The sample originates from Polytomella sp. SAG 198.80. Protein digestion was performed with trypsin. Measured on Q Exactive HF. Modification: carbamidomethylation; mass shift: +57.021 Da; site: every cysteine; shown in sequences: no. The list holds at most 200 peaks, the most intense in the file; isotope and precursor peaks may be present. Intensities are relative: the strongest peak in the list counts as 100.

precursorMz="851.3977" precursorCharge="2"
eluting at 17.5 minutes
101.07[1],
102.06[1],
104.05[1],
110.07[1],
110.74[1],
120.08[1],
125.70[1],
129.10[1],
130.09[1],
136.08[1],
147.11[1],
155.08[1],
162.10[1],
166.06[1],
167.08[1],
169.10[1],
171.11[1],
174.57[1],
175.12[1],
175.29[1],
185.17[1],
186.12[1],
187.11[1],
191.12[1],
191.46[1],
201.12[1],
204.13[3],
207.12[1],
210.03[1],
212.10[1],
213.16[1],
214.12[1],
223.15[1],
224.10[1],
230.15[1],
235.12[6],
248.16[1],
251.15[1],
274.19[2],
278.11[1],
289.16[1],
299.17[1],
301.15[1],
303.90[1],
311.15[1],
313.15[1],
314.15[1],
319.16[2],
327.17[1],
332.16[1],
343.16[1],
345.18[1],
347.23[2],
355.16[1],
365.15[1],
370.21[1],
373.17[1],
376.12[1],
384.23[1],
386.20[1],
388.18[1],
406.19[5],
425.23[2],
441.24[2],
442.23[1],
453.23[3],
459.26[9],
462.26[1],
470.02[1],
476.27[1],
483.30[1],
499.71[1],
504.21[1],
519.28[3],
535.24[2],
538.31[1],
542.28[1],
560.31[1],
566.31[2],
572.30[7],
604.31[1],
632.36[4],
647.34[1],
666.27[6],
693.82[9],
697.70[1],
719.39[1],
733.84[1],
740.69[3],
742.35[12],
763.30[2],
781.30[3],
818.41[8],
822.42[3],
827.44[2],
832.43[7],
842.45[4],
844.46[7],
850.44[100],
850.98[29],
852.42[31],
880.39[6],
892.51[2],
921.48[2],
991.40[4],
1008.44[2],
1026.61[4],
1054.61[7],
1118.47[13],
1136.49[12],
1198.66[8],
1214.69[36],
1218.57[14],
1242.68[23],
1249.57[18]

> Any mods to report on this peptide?
Yes. Modification(s): deamidation on N13.

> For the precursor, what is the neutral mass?
1700.781 Da. Working: subtract the proton mass 1.00728 from the m/z, then multiply by 2.

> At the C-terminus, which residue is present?
It is lysine (K).

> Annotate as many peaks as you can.
1249.57 is y11; 1118.47 is y10-H2O; 1136.49 is y10; 742.35 is y13++; 693.82 is y12++; 666.27 is y6; 406.19 is y4; 991.40 is y9-NH3; 781.30 is y7; 204.13 is y2; 822.42 is b7; 453.23 is b4; 1008.44 is y9; 566.31 is b5; 319.16 is y3; 425.23 is a4; 763.30 is y7-H2O; 921.48 is b8; 535.24 is y5; 538.31 is a5; 733.84 is y13-NH3++; 129.10 is y1-H2O; 147.11 is y1; 370.21 is int IQQ; 343.16 is int QVD; 388.18 is y4-H2O; 186.12 is y2-H2O; 376.12 is int DME; 120.08 is Imm-F; 130.09 is y1-NH3; 110.07 is Imm-H; 191.12 is a2; 301.15 is y3-H2O; 187.11 is y2-NH3; 101.07 is Imm-Q; 104.05 is Imm-M; 102.06 is Imm-E

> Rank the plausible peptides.
FAPHIQQVDMESN(deam)GK - 0.99